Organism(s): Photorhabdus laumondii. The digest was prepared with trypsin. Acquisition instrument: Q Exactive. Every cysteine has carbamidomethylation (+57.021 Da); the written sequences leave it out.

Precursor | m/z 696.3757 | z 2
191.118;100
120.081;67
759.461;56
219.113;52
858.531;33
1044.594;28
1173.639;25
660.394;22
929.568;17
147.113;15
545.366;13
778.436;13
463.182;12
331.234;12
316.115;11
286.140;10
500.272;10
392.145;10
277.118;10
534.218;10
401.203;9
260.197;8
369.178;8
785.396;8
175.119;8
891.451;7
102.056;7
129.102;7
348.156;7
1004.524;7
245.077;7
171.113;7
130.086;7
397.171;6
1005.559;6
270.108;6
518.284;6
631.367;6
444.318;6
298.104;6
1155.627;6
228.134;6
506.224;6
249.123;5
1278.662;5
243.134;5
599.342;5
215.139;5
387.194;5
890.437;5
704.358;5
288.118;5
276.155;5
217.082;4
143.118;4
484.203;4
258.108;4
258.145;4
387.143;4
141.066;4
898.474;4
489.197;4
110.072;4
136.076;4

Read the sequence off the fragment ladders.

The precursor, m/z 696.3757 with charge state 2+, has neutral mass 1390.737 Da.

y-ion series, C-terminus onward, starting at 19.018 (water plus a proton):
y1 147.113: +128.095 = K
y2 260.197: +113.084 = L/I
y3 331.234: +71.037 = A
y4 444.318: +113.084 = L/I
y5 545.366: +101.048 = T
y6 660.394: +115.028 = D
y7 759.461: +99.067 = V
y8 858.531: +99.070 = V
y9 929.568: +71.037 = A
y10 1044.594: +115.026 = D
y11 1173.639: +129.045 = E
Last y -> MH+ (whole peptide): 218.11 = possibly A + F (order not shown)

b ladder, read from the N-terminal end, beginning with a proton (1.007):
b2 219.113: +218.106 = possibly A + F (order not shown)
b3 348.156: +129.043 = E
b4 463.182: +115.026 = D
b5 534.218: +71.036 = A

What the steps support is [218.106]EDAVVDTLALK; they leave the rest open. Leu and Ile weigh the same, so both are written L.

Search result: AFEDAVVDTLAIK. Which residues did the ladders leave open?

AF weighs 218.106, for the gap of 218.106.
The peptide's calculated mass is 1390.734 Da.

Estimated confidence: 99%
What each peak is: 147.113: y1, 260.197: y2, 331.234: y3, 444.318: y4, 545.366: y5, 660.394: y6, 759.461: y7, 858.531: y8, 929.568: y9, 1044.594: y10, 1173.639: y11, 219.113: b2, 348.156: b3, 463.182: b4, 534.218: b5, 129.102: y1-H2O, 130.086: y1-NH3, 1155.627: y11-H2O, 191.118: a2, 506.224: a5, 143.118: internal AV-CO, 171.113: internal AV, 215.139: internal TL, 217.082: internal DT, 245.077: internal ED, 249.123: internal FE-CO, 277.118: internal FE, 286.140: internal DAV, 298.104: internal EDA-H2O, 316.115: internal EDA, 392.145: internal FED, 401.203: internal DTLA, 102.056: imm E, 120.081: imm F